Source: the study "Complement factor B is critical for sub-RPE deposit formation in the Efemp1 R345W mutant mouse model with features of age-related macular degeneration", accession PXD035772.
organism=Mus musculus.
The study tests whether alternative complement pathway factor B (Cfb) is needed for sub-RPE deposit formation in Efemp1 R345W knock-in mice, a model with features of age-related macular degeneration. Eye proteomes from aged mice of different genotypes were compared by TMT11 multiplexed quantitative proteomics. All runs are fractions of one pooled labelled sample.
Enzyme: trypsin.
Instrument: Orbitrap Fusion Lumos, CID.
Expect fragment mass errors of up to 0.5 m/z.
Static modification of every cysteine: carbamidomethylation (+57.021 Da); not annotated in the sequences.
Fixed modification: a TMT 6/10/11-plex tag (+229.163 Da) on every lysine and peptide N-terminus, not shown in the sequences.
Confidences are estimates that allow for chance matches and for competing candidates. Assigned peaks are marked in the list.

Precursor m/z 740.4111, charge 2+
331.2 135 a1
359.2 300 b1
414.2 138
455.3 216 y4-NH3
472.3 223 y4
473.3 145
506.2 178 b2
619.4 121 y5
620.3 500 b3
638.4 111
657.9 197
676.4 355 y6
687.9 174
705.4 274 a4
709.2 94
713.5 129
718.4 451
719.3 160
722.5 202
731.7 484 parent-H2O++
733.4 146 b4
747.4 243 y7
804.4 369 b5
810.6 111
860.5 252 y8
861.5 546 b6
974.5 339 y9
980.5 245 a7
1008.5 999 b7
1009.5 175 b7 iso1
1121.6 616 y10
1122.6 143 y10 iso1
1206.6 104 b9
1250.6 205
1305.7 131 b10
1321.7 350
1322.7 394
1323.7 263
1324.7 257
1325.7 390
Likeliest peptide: EFNIAGFPTVR
Assignment confidence: 99%
Molecular formula: C66[13C]4H107N16[15N]O18 | Mass error: -0.5 ppm | Share of listed intensity explained: 65% | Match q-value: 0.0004 | Protein: Sulfhydryl oxidase 1 (Qsox1, Q8BND5) | Residues: 115-125 | Taxon: Mus musculus | Order taken from the database: P8-T9